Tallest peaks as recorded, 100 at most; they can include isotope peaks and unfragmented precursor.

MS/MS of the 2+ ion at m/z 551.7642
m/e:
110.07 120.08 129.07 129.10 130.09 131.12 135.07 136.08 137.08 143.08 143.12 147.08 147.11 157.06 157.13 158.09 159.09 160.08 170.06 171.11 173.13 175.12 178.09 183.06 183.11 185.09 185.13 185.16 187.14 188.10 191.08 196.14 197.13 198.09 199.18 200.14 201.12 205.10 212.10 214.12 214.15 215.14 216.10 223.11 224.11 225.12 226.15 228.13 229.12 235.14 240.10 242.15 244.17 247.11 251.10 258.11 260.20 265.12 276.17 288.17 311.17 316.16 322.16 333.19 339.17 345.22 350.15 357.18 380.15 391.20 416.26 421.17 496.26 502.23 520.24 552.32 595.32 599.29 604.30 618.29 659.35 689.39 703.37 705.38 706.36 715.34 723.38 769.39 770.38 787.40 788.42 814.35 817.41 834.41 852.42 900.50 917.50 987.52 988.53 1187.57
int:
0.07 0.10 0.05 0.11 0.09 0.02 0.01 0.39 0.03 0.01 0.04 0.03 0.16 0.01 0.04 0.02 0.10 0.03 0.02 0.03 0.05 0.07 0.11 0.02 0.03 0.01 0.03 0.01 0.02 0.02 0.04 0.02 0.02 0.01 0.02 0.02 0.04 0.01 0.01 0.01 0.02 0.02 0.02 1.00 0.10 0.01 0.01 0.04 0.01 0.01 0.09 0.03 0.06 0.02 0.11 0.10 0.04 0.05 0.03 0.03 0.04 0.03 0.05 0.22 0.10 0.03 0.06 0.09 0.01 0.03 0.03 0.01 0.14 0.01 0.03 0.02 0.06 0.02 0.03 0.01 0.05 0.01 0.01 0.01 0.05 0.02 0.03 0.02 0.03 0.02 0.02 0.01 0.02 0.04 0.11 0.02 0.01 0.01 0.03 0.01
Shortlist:
#1 SYEQVYWK (very high)
PTMs: none
Theoretical neutral mass: 1101.5131 Da
Precursor error: +0.7 ppm
Share of listed intensity explained: 64%
Bond coverage: 6 of 7
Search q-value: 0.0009
Neutral mass: 1101.514 Da
Peak identities:
129.10 → y1-H2O
130.09 → y1-NH3
136.08 → immonium Y
137.08 → immonium Y 13C
147.11 → y1
159.09 → immonium W
200.14 → internal QV-CO
223.11 → a2
224.11 → a2 13C
228.13 → internal QV
240.10 → internal EQ-H2O
251.10 → b2
258.11 → internal EQ
316.16 → y2-NH3
322.16 → internal YW-CO
333.19 → y2
339.17 → internal EQV-H2O
350.15 → internal YW
357.18 → internal EQV
380.15 → b3
391.20 → internal QVY
421.17 → internal YEQ
496.26 → y3
520.24 → internal YEQV
595.32 → y4
706.36 → y5-NH3
723.38 → y5
834.41 → y6-H2O
852.42 → y6

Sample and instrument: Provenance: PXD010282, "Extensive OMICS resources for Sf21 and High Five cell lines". The study covers Spodoptera frugiperda and Trichoplusia ni. Recorded for this sample: strain: Sf21; material: cells; extract: tryptic peptides, high pH reversed-phase prefractionated; method: MaxQuant Andromeda peak list, HCD FTMS. The protease used was trypsin. Fragment m/z values are singly charged equivalents where a charge could be assigned, and as recorded otherwise.